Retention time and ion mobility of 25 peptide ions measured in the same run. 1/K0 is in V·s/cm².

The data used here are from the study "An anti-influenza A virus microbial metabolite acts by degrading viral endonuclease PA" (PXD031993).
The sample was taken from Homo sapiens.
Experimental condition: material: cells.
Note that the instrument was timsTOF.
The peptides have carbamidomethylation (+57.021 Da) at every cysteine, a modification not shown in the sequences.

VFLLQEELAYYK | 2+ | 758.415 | 73.7 min | 1.065
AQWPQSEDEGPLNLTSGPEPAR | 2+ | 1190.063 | 53.4 min | 1.264
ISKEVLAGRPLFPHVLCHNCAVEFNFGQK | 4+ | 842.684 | 54.9 min | 0.943
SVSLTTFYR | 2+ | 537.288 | 46.0 min | 0.877
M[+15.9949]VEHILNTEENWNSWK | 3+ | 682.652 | 46.7 min | 0.942
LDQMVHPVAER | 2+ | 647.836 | 18.1 min | 0.963
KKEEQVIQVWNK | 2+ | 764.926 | 21.4 min | 1.038
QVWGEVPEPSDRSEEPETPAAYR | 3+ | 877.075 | 41.5 min | 0.984
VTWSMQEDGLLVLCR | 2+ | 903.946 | 74.7 min | 1.133
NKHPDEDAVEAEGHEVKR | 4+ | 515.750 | 7.4 min | 0.790
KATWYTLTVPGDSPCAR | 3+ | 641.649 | 46.8 min | 0.860
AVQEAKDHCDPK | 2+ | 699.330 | 6.2 min | 1.009
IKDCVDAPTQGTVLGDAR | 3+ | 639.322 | 30.0 min | 0.895
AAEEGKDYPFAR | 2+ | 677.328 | 18.4 min | 0.977
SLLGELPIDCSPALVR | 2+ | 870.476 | 76.2 min | 1.078
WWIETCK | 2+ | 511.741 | 45.8 min | 0.841
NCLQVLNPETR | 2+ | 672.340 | 35.1 min | 0.934
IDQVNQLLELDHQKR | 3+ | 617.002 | 40.9 min | 0.861
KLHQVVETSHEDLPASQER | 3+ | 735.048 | 11.9 min | 0.950
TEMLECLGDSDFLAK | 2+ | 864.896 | 65.0 min | 1.088
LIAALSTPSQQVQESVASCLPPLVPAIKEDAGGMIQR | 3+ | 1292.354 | 80.4 min | 1.248
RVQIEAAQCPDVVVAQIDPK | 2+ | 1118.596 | 48.1 min | 1.244
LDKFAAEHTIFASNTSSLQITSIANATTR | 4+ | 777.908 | 61.5 min | 1.005
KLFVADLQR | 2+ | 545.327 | 32.5 min | 0.899
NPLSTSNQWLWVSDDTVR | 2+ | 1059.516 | 69.9 min | 1.200